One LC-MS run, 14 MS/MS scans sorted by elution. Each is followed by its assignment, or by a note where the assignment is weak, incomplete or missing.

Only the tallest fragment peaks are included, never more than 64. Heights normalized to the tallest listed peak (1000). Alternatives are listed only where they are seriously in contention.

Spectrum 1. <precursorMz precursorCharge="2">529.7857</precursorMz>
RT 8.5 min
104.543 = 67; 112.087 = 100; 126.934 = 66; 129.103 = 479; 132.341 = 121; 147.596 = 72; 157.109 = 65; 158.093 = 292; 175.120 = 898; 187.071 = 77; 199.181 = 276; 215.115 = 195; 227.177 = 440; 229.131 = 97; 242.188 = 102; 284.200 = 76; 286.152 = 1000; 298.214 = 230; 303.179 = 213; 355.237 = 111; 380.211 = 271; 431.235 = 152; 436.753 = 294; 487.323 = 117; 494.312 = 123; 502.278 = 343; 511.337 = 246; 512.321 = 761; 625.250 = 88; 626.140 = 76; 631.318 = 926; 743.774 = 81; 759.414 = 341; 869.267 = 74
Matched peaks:
| m/z | ion |
|---|---|
| 631.318 | y6 |
| 175.120 | y1 |
| 502.278 | y5 |
| 759.414 | y7 |
| 436.753 | y8++ |
| 158.093 | y1-NH3 |
| 380.211 | y7++ |
| 215.115 | y2-NH3 |
| 431.235 | y4 |
| 242.188 | int. LK |
| 112.087 | R-NH3 immonium |
| 187.071 | b2 |
| 157.109 | y1-H2O |
Top hit: ADLKEAAQGR (strong)
Error: +4.9 ppm
Bond coverage: 6 of 9
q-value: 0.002
Protein's organism: Nitratidesulfovibrio vulgaris

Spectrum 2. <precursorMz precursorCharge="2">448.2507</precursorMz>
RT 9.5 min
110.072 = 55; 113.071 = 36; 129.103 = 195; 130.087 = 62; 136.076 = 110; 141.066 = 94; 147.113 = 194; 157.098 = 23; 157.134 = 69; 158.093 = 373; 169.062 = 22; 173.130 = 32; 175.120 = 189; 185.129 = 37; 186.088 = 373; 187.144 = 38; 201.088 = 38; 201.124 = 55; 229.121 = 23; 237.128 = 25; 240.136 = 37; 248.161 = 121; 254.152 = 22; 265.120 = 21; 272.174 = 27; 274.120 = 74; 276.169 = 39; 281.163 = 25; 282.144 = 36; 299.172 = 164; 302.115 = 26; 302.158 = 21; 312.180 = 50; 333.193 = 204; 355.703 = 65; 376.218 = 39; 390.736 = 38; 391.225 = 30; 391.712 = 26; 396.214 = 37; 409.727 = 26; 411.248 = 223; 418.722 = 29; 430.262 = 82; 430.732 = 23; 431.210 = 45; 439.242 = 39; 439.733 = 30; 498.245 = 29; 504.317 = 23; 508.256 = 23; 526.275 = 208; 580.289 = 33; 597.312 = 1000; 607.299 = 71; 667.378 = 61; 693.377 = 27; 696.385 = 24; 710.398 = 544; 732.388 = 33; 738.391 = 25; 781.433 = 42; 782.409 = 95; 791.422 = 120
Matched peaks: no ion series assigned
Top hit: none found
Some peaks fit a peptide that may have been co-isolated: NAIADVHR, 2+, precursor 448.24. Ions: y1 175.120, b2 186.088, b3 299.172, y2 312.180, y3 411.248, y4 526.275, y5 597.312, y6 710.398, y7 781.433

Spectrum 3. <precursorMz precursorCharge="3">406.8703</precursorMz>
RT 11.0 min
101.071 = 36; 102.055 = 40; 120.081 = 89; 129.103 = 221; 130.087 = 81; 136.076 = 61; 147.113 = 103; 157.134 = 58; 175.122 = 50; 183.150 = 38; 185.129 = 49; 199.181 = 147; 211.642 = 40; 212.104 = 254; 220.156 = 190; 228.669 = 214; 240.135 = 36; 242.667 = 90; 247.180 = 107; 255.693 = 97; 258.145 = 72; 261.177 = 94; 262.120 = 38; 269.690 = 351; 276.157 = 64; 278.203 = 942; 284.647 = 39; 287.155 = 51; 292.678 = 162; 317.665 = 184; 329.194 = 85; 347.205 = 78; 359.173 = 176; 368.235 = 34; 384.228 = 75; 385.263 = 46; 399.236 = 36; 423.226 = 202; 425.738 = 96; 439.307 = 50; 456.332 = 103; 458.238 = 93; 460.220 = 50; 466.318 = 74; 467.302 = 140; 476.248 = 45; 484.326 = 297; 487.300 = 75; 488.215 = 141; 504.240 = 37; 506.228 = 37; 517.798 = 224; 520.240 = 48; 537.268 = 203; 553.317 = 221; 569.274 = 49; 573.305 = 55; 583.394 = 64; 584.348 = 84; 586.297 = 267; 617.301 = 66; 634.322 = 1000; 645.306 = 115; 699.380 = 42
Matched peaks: no ion series assigned
Top hit: unidentified
Some peaks fit a peptide that may have been co-isolated: KKQVVPNFEK, 3+, precursor 406.24. Ions: y1 147.113, y2 276.157, y3 423.226, b4 484.326, y4 537.268, b5 583.394, y5 634.322

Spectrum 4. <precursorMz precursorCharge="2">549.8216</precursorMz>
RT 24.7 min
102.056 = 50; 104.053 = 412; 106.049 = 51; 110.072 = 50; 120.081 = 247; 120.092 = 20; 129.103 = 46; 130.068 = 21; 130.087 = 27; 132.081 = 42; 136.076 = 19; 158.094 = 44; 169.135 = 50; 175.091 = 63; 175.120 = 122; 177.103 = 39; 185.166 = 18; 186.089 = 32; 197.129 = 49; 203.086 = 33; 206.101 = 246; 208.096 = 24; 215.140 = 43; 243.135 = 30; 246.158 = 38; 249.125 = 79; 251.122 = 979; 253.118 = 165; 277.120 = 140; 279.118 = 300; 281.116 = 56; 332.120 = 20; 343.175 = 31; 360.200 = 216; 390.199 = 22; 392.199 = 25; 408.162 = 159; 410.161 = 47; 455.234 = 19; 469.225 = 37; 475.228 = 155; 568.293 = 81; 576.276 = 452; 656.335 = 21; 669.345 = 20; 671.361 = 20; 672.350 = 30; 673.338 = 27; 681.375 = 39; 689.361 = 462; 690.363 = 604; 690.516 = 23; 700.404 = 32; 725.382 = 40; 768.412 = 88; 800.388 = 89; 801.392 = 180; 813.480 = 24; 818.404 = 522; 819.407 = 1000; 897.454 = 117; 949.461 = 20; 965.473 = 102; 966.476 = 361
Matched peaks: no ion series assigned
Top hit: no confident match
Some peaks fit a peptide that may have been co-isolated: MFELTDNAR, 2+, precursor 548.76. Ions: y1 175.120, y2 246.158, b2 279.118, y3 360.200, b3 408.162, y4 475.228, y5 576.276, y6 689.361, y7 818.404, y8 965.473

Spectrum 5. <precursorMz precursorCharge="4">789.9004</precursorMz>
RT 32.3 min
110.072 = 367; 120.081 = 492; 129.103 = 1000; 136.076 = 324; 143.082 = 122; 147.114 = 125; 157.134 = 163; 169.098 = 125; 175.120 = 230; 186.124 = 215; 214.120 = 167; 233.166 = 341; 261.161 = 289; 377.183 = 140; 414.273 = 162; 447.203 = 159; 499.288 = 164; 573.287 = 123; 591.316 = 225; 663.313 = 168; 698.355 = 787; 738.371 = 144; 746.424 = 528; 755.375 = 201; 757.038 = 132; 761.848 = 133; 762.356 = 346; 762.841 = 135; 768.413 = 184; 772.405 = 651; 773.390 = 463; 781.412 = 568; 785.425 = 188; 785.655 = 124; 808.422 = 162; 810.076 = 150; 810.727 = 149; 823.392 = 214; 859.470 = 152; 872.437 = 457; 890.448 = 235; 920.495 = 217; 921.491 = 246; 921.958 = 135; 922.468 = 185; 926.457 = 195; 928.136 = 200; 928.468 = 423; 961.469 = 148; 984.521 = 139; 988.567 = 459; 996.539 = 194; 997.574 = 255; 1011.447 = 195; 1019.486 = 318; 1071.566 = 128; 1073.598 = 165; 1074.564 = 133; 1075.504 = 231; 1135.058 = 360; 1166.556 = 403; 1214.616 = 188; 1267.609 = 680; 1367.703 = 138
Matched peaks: no ion series assigned
Top hit: unidentified

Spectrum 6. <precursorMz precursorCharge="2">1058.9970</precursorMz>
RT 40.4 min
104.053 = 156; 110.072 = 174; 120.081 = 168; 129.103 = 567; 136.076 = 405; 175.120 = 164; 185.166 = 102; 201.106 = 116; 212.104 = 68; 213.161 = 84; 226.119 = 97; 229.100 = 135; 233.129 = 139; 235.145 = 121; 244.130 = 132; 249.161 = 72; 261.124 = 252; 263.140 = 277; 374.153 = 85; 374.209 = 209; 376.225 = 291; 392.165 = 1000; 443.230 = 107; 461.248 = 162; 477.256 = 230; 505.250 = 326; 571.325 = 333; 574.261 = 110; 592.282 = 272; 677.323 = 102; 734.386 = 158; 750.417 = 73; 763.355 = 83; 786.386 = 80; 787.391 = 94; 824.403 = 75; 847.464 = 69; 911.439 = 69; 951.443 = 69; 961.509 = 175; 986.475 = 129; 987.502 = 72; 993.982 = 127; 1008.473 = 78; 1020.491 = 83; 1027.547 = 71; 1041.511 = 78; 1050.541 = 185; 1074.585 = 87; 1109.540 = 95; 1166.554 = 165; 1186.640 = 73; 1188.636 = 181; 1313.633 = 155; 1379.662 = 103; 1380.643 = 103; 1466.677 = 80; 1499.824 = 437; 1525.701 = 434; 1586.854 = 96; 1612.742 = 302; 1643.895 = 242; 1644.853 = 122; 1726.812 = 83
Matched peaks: no ion series assigned
Top hit: no reliable match
Some peaks fit a peptide that may have been co-isolated: YVLVGSPTLNINLYPEVAR, 2+, precursor 1059.59. Ions: y1 175.120, b2 263.140, b3 376.225, y6 734.386, y7 847.464, y8 961.509, y10 1188.636, y13 1499.824, y14 1586.854

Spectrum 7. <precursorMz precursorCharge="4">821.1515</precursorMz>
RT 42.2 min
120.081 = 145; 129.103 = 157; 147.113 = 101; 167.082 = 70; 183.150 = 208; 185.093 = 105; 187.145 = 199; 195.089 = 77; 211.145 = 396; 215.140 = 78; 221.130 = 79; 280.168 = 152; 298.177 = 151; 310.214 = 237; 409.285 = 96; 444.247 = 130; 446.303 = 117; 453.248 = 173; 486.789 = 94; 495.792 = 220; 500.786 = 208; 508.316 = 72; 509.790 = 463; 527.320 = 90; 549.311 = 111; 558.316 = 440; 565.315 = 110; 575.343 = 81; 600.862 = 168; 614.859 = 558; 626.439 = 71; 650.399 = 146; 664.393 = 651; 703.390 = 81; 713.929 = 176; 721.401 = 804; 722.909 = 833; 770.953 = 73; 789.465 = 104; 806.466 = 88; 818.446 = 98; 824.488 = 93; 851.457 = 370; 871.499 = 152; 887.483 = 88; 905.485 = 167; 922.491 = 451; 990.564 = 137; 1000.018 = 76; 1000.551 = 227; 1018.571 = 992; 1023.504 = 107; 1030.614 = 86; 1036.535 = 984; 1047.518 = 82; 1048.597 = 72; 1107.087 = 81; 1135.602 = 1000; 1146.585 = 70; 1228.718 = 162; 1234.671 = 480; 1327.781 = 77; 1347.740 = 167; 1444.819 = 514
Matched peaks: no ion series assigned
Top hit: unassigned
Some peaks fit a peptide that may have been co-isolated: GHKIEGVPSLPLVVNAEFESLVK, 3+, precursor 821.47. Ions: y1 147.113, b2 195.089, y5 575.343, b7 721.401, y7 851.457, b9 905.485, y8 922.491, b10 1018.571, y9 1036.535, y10 1135.602, y11 1234.671, b13 1327.781

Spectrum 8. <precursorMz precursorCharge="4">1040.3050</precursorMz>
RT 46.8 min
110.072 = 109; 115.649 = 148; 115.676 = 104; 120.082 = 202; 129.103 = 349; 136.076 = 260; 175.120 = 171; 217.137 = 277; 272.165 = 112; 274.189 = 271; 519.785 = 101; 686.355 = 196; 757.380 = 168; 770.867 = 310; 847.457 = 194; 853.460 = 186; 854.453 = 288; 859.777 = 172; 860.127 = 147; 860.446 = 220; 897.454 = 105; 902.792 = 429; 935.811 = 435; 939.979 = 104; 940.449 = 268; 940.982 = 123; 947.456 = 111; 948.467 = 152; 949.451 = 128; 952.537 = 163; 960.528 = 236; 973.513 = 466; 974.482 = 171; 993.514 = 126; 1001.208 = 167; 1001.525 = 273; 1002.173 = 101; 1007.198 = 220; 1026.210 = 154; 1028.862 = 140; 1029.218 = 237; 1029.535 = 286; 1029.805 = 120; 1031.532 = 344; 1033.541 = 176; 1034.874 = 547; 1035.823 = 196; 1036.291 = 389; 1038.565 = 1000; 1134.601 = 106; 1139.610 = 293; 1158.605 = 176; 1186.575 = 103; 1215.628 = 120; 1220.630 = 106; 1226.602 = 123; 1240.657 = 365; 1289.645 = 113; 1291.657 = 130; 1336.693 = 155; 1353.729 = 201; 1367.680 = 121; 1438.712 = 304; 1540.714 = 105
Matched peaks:
| m/z | ion |
|---|---|
| 1038.565 | y10 |
| 973.513 | b25+++ |
| 935.811 | b24+++ |
| 902.792 | b23+++ |
| 1240.657 | y12 |
| 1139.610 | y11 |
| 1007.198 | b26+++ |
| 120.082 | F immonium |
| 1353.729 | y13 |
| 686.355 | y6 |
| 859.777 | b22+++ |
| 175.120 | y1 |
| 757.380 | y7 |
| 110.072 | H immonium |
| 1134.601 | b30+++ |
| 1220.630 | b21++ |
| 939.979 | b16++ |
| 519.785 | y10++ |
Top hit: RTFTLSLREPSRFDGDMFGLLHEVLTTPALAPDEVAR (strong)
Error: +13.0 ppm
Bond coverage: 11 of 36
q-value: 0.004
Protein's organism: Nitratidesulfovibrio vulgaris

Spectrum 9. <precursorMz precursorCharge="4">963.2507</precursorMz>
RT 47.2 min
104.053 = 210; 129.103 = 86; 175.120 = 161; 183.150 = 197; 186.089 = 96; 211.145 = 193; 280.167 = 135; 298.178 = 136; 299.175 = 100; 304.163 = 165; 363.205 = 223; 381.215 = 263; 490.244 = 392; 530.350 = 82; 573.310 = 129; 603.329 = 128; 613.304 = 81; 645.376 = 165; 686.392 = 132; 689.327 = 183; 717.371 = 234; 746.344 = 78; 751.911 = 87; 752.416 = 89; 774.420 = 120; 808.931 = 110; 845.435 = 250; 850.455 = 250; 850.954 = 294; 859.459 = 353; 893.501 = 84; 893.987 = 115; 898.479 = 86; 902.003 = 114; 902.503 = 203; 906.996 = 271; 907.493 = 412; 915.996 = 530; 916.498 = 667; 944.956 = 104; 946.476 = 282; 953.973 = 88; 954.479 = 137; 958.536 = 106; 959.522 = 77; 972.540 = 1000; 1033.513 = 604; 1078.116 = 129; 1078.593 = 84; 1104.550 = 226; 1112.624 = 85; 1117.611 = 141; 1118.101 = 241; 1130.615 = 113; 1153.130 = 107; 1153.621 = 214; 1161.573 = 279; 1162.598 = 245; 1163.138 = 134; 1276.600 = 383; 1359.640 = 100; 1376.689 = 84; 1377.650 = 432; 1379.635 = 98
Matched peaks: no ion series assigned
Top hit: no reliable match
Some peaks fit a peptide that may have been co-isolated: RLFLDEKLDAGIMNTIIPLSTMTNGASTQNLWER, 4+, precursor 963.00. Ions: y1 175.120, y2 304.163, y3 490.244, y4 603.329, b5 645.376, y5 717.371, b7 902.503, y7 946.476, y8 1033.513, y9 1104.550, b9 1130.615, y10 1161.573

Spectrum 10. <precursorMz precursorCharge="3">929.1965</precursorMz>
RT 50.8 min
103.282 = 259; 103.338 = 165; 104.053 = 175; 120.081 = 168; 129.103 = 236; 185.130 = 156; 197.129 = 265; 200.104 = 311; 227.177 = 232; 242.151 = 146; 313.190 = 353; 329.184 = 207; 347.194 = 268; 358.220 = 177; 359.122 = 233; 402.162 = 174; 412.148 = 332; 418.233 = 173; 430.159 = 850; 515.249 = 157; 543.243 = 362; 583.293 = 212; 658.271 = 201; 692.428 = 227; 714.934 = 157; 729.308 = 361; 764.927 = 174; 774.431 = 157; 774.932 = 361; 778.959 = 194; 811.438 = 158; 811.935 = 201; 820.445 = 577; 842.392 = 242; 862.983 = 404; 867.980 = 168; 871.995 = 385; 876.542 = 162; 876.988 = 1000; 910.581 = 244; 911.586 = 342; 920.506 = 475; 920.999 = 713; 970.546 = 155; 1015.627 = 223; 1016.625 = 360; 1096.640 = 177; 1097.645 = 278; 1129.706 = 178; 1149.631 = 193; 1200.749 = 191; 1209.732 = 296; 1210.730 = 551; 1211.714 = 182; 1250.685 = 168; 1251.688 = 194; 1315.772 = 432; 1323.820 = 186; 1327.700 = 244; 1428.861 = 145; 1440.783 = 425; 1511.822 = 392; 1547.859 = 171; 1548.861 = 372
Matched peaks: no ion series assigned
Top hit: unidentified

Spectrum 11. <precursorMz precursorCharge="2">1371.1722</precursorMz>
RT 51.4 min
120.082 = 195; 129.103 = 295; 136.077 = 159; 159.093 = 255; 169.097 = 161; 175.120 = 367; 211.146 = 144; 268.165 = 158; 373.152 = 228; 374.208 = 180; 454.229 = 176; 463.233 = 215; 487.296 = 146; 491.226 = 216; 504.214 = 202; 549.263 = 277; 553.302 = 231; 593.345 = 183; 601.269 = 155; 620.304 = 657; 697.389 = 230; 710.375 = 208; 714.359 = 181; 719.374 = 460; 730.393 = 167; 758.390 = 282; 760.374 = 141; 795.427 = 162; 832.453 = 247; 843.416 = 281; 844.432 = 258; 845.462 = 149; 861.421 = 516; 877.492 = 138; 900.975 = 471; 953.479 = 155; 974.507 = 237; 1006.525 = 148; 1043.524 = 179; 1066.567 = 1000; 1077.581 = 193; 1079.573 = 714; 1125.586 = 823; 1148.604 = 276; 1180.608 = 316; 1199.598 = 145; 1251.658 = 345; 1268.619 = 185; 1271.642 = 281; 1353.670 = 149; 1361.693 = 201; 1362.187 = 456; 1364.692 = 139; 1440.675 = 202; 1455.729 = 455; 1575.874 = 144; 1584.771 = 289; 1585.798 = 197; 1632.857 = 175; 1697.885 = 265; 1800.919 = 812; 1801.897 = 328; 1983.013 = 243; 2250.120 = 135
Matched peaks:
| m/z | ion |
|---|---|
| 1455.729 | b14-H2O |
| 129.103 | y1-H2O |
| 159.093 | W immonium |
| 710.375 | y6 |
| 1440.675 | y12 |
| 1268.619 | y10 |
| 374.208 | b3 |
| 136.077 | Y immonium |
| 953.479 | y8 |
| 487.296 | b4 |
Top hit: YPLISIEDGLAEGDWEGWGELTYK (weak) or PYLWQEGRAYPRDAAMQDSLFAR (very weak)
Another sequence also explains some of the peaks.
Apparently also in the isolation window: AQSGFPAVGEVLEGFANPHLVAGWMR, 2+, precursor 1370.70. Ions: y1 175.120, b5 491.226, y4 549.263, y5 620.304, y6 719.374, b8 758.390, y7 832.453, b11 1043.524, y9 1066.567, y10 1180.608, y11 1251.658, y18 1983.013

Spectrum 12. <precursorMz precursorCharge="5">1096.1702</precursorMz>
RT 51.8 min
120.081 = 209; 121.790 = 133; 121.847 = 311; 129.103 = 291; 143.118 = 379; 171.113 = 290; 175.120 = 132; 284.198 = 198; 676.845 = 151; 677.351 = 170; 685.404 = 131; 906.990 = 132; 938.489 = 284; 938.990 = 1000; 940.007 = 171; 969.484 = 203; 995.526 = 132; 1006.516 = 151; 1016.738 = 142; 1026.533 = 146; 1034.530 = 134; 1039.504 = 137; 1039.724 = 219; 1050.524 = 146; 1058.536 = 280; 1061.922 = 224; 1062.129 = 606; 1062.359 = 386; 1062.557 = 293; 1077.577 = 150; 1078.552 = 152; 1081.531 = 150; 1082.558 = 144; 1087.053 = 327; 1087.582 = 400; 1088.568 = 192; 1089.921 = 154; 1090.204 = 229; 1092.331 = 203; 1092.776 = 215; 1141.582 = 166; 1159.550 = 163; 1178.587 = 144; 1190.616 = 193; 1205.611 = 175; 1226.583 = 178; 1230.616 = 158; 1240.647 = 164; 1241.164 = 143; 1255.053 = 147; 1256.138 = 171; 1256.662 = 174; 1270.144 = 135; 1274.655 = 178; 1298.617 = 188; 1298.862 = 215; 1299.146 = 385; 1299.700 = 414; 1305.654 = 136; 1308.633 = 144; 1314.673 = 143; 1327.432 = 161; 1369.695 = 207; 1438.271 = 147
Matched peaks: no ion series assigned
Top hit: not identified

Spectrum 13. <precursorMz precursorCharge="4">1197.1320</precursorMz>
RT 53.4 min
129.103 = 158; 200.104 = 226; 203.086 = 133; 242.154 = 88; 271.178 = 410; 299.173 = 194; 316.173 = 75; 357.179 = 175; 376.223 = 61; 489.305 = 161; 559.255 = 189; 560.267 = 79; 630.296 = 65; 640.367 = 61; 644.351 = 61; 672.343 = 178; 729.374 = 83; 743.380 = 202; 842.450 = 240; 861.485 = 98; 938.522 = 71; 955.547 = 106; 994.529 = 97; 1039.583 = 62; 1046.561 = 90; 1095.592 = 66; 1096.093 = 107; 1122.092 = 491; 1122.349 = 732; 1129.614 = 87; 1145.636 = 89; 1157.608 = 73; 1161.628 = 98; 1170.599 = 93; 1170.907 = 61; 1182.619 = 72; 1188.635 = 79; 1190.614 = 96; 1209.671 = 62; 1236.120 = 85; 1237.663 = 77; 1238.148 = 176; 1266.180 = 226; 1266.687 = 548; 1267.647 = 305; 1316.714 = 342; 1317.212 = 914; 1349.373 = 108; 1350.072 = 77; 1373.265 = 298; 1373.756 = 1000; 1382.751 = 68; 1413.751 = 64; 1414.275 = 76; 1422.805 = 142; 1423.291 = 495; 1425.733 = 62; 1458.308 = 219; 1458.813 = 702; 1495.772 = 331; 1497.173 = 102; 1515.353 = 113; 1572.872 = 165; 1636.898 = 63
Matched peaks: no ion series assigned
Top hit: none found
Some peaks fit a peptide that may have been co-isolated: AMLQDIAVLTGGQVVSEDMGIKLENISVADLGTAK, 3+, precursor 1196.29. Ions: b2 203.086, y5 489.305, b5 559.255, b6 672.343, b7 743.380, b8 842.450, y14 1458.813

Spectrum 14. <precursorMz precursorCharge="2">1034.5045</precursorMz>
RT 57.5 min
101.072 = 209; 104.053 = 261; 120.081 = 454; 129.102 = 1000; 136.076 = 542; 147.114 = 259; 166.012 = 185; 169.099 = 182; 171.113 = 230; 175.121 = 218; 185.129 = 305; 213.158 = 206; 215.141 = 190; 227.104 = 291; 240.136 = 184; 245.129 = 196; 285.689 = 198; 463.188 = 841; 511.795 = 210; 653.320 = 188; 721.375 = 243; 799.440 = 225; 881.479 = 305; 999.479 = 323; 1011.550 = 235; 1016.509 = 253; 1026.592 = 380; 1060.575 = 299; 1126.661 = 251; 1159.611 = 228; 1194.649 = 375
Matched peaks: no ion series assigned
Top hit: not identified

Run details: The study's record names Nitratidesulfovibrio vulgaris str. Hildenborough and Methanococcus maripaludis S2. Conditions of this sample: material: whole cells; medium: CCMA medium, anaerobic, 37 °C; time: stationary phase. The enzyme used for digestion was trypsin. For these measurements the instrument was Orbitrap Exploris 480 and fragmentation was done by HCD.